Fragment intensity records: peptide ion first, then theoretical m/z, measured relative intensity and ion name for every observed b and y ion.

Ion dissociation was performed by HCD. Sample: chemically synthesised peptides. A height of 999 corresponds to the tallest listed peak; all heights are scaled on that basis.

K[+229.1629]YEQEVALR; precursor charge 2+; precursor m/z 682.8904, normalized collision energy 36
	175.119 | 999 y1
	288.203 | 60 y2
	359.240 | 60 y3
	389.718 | 100 b4^2
	454.240 | 250 b5^2
	458.309 | 440 y4
	503.774 | 120 b6^2
	521.328 | 250 b2
	539.293 | 40 b7^2
	587.351 | 80 y5
	650.371 | 400 b3
	715.410 | 290 y6
	778.430 | 230 b4
	844.452 | 80 y7
	907.472 | 669 b5
	1006.541 | 250 b6
	1007.516 | 180 y8
	1077.578 | 330 b7
	1190.662 | 290 b8

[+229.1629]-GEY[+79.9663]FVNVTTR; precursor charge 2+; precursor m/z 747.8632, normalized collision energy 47
	175.119 | 999 y1
	276.167 | 260 y2
	287.192 | 300 b1
	345.201 | 30 y6^2
	377.214 | 180 y3
	416.234 | 719 b2
	476.283 | 170 y4
	590.326 | 150 y5
	659.264 | 669 b3
	689.394 | 90 y6
	806.332 | 659 b4
	836.462 | 40 y7
	905.401 | 190 b5
	1019.444 | 220 b6

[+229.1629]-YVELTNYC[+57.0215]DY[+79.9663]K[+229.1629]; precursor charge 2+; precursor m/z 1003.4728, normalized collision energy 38
	376.276 | 380 y1
	393.234 | 999 b1
	492.302 | 500 b2
	619.305 | 519 y2
	621.345 | 929 b3
	734.332 | 70 y3
	835.476 | 180 b5
	894.363 | 120 y4
	949.519 | 180 b6
	1057.426 | 110 y5
	1112.583 | 70 b7
	1171.469 | 80 y6
	1385.601 | 40 y8
	1387.640 | 110 b9

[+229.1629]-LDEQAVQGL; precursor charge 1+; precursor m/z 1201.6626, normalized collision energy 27
	317.182 | 20 y3
	343.254 | 80 b1
	458.281 | 270 b2
	587.324 | 200 b3
	715.382 | 330 b4
	786.419 | 619 b5
	885.488 | 999 b6
	1013.547 | 719 b7
	1070.568 | 220 b8

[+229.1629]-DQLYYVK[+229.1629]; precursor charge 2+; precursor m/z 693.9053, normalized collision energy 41
	345.197 | 819 b1
	376.276 | 669 y1
	473.256 | 929 b2
	475.344 | 539 y2
	586.340 | 789 b3
	638.407 | 569 y3
	749.403 | 999 b4
	801.471 | 549 y4
	912.466 | 689 b5
	1011.535 | 250 b6

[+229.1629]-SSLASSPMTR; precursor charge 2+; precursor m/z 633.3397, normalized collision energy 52
	175.119 | 999 y1
	276.167 | 90 y2
	317.202 | 350 b1
	404.234 | 619 b2
	504.260 | 200 y4
	517.318 | 679 b3
	588.355 | 539 b4
	591.292 | 80 y5
	675.387 | 270 b5
	749.361 | 50 y7
	762.419 | 110 b6

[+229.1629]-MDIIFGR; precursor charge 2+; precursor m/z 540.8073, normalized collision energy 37
	175.119 | 440 y1
	232.140 | 90 y2
	361.211 | 130 b1
	379.209 | 110 y3
	476.238 | 999 b2
	492.293 | 110 y4
	589.322 | 879 b3
	605.377 | 829 y5
	702.406 | 759 b4
	720.404 | 250 y6
	849.474 | 190 b5
	906.496 | 160 b6

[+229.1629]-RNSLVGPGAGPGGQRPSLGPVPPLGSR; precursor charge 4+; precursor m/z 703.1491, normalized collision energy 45
	175.119 | 450 y1
	193.639 | 60 b1^2
	250.661 | 90 b2^2
	262.151 | 60 y2
	265.158 | 80 y5^2
	294.177 | 539 b3^2
	313.685 | 150 y6^2
	319.172 | 140 y3
	350.719 | 280 b4^2
	400.253 | 150 b5^2
	428.764 | 250 b6^2
	432.257 | 100 y4
	477.290 | 120 b7^2
	496.798 | 30 y10^2
	500.314 | 40 b2
	505.801 | 380 b8^2
	529.309 | 509 y5
	540.314 | 20 y11^2
	541.319 | 160 b9^2
	545.308 | 60 b15^3
	569.830 | 280 b10^2
	587.346 | 180 b3
	606.669 | 30 b17^3
	618.357 | 20 b11^2
	626.362 | 999 y6
	644.364 | 30 b18^3
	646.867 | 80 b12^2
	663.371 | 220 b19^3
	666.891 | 30 y13^2
	675.378 | 80 b13^2
	695.722 | 20 b20^3
	700.430 | 380 b4
	725.430 | 90 y7
	730.920 | 20 y14^2
	739.407 | 70 b14^2
	759.431 | 30 y15^2
	787.942 | 110 y16^2
	793.447 | 30 b23^3
	799.499 | 190 b5
	817.458 | 40 b15^2
	822.483 | 260 y8
	836.468 | 220 y17^2
	856.520 | 290 b6
	864.979 | 270 y18^2
	865.984 | 80 b16^2
	879.505 | 340 y9
	900.497 | 130 y19^2
	909.500 | 30 b17^2
	929.008 | 270 y20^2
	966.042 | 30 b18^2
	977.534 | 120 y21^2
	992.589 | 90 y10
	994.553 | 170 b19^2
	1006.045 | 160 y22^2
	1010.594 | 80 b8
	1055.579 | 40 y23^2
	1079.621 | 130 y11
	1081.632 | 50 b9
	1138.653 | 80 b10
	1176.674 | 579 y12
	1477.807 | 20 b14

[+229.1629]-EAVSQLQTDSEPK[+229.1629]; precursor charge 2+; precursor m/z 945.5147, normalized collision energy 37
	359.213 | 280 b1
	376.276 | 90 y1
	430.250 | 420 b2
	473.328 | 999 y2
	529.318 | 320 b3
	602.371 | 40 y3
	616.350 | 160 b4
	689.403 | 230 y4
	744.409 | 220 b5
	804.430 | 50 y5
	857.493 | 120 b6
	905.478 | 80 y6
	985.552 | 70 b7
	1033.536 | 50 y7
	1086.599 | 20 b8
	1146.620 | 40 y8
	1201.626 | 70 b9
	1274.679 | 10 y9
	1288.658 | 20 b10
	1361.711 | 40 y10
	1417.701 | 40 b11
	1531.817 | 10 y12